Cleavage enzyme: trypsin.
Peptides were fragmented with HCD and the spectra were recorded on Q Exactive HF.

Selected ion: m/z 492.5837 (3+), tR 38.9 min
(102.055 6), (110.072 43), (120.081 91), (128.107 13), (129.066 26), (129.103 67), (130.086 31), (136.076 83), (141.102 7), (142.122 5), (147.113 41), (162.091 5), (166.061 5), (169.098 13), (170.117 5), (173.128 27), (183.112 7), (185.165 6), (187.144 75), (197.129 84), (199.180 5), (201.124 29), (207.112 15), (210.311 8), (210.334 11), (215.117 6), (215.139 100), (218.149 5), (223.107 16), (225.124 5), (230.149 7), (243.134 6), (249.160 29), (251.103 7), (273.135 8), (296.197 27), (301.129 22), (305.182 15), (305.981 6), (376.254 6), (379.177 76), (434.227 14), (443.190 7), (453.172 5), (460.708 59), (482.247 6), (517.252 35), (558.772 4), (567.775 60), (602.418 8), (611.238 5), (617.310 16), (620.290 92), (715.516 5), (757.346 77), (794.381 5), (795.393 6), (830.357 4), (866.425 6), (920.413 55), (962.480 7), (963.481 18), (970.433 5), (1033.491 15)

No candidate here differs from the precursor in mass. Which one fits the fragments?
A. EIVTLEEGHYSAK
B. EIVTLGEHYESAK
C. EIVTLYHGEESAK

Option C. Matched ions (b and y): 10 for A, 11 for B and 14 for C.

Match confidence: near certain, 99%
Peak annotations:
102.055  a1
110.072  H immonium
129.103  y1-H2O
130.086  y1-NH3
136.076  Y immonium
147.113  y1
201.124  y2-NH3
215.139  a2
218.149  y2
225.124  b2-H2O
243.134  b2
273.135  y5-H2O 2+
301.129  int(YH)
305.182  y3
379.177  y7 2+
434.227  y4
453.172  int(HGEE)
460.708  y8 2+
517.252  y9 2+
558.772  y10-H2O 2+
567.775  y10 2+
617.310  y11 2+
620.290  y6
757.346  y7
920.413  y8
1033.491  y9